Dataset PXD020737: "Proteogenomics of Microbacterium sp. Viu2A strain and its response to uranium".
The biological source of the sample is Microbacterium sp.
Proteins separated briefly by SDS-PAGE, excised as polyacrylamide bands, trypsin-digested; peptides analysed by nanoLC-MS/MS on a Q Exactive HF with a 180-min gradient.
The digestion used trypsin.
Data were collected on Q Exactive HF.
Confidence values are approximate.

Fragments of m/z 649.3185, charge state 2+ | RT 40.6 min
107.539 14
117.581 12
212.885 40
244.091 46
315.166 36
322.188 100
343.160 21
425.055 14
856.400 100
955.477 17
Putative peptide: DAGVVPGAHGDFR (highly likely)
PTMs: none | Theoretical neutral mass: 1296.6211 Da | Intensity explained: 80% | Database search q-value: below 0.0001 | Stretches of unproven order: D1-G3, P6-D11, F12-R13
What each peak is:
244.091 b(3)
315.166 a(4)
322.188 y(2)
343.160 b(4)
856.400 y(8)
955.477 y(9)